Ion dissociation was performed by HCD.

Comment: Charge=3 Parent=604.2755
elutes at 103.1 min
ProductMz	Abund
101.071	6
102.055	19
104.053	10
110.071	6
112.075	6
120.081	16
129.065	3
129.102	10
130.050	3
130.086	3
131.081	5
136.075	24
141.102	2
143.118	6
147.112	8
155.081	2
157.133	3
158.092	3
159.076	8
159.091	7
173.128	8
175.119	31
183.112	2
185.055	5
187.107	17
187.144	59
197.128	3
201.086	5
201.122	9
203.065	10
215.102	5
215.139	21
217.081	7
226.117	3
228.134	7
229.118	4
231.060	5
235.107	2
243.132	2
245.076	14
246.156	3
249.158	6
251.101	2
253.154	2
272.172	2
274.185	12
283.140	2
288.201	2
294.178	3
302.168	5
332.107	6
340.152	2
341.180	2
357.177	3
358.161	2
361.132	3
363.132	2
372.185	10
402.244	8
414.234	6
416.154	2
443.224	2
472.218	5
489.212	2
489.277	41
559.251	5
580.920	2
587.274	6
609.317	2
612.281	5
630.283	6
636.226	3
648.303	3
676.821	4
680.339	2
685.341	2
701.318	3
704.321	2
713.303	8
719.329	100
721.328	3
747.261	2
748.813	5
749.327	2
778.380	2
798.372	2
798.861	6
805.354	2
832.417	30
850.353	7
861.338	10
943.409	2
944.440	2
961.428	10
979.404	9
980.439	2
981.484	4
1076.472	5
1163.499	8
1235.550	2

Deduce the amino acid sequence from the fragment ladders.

The 3+ precursor ion, m/z 604.2755, has neutral mass 1809.805 Da.

y series, reading in from the C-terminus, initial value water plus a proton (19.018):
y1 175.119: +156.101 = R
y2 274.185: +99.066 = V
y3 402.244: +128.059 = Q
y4 489.277: +87.033 = S
y6 719.329: +230.052 = tentatively D + D
y7 832.417: +113.088 = L/I
y9 1076.472: +244.055 = a gap that may be D + E (this step gives no order)
y10 1163.499: +87.027 = S
Whole peptide (MH+) minus the last y ion: 647.31 = an unread stretch

b fragments, read from the N-terminus, starting with one proton (1.007):
b2 215.139: +214.132 = a gap that may be L/I + T (this step gives no order)
b3 302.168: +87.029 = S
b? 648.303: +346.135 = an unread stretch
b? 850.353: +202.050 = a gap that may be D + S (this step gives no order)
b? 979.404: +129.051 = E

Joining the ladders at b 850.353 and y 1076.472: 115.01 = D

Reading, N- to C-terminus: (214.132 Da)S(346.135 Da)SDEL(230.052 Da)SQVR (unresolved stretches are given as masses). Read L as L or I.

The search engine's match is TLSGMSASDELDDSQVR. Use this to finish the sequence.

The gap of 214.132 is TL, calculated 214.132.
The gap of 346.135 is GMSA, calculated 346.131.
The gap of 230.052 is DD, calculated 230.054.
Its calculated mass is 1809.805 Da, and the precursor gives 1809.805.

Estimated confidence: very strong, 99%
Matched peaks:
  719.33 y6
  187.14 a2
  489.28 y4
  175.12 y1
  832.42 y7
  215.14 b2
  102.06 immonium E
  245.08 int(DE)
  274.19 y2
  203.07 int(SD)
  104.05 immonium M
  979.40 b10
  201.12 int(LS)
  402.24 y3
  159.08 int(SA)
  173.13 int(LS-CO)
  1163.50 y10
  228.13 int(QV)
  850.35 b9
  217.08 int(DE-CO)
  332.11 int(SDE)
  101.07 immonium Q
  587.27 y5-NH3
  630.28 b7-H2O
  559.25 b6-H2O
  185.06 int(SD-H2O)
  472.22 b5-H2O
  1076.47 y9
  302.17 b3
  231.06 int(DD)
  131.08 int(SA-CO)
  229.12 int(LD)
  197.13 b2-H2O
  158.09 y1-NH3
  648.30 b7
  361.13 int(SASD)
  701.32 y6-H2O
  243.13 int(EL)
  358.16 int(DEL)
  363.13 int(SGMS)
  944.44 y8-NH3
  341.18 b4-H2O
  183.11 int(LS-H2O)